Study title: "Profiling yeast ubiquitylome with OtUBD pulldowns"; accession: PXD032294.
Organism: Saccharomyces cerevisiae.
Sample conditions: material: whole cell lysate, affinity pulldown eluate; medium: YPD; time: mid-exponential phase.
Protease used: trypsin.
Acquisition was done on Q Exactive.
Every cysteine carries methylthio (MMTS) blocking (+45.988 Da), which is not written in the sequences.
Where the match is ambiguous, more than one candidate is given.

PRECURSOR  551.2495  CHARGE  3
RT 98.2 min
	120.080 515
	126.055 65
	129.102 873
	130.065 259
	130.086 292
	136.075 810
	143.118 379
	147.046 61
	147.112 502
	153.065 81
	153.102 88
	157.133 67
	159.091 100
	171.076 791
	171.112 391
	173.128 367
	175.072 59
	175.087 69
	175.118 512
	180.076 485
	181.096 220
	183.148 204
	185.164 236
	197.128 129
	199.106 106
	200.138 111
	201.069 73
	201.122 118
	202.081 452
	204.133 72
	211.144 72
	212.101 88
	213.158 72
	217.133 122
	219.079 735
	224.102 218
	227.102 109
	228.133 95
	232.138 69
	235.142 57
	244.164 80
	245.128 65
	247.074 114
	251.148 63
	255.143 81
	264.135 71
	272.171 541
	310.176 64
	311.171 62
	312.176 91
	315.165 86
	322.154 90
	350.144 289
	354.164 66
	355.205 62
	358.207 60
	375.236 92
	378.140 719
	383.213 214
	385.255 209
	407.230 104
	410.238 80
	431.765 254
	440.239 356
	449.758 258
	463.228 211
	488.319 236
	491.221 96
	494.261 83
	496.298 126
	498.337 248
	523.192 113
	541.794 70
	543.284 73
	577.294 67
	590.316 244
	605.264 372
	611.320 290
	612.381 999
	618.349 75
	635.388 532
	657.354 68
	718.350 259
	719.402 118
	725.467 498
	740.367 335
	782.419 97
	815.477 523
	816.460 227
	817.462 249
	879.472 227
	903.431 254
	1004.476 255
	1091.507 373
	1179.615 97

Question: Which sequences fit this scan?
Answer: {"DMSNLSTYEDLAHR": "99%"}

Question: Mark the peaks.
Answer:
mz,ion
136.08,imm(Y)
219.08,a2
175.12,y1
1091.51,y9
740.37,y6
611.32,y5
1004.48,y8
903.43,y7
383.21,y3
496.30,y4
247.07,b2
312.18,y2

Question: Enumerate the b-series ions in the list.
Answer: b2.

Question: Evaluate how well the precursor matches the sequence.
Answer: Theoretical m/z 551.2509; mass error -2.5 ppm.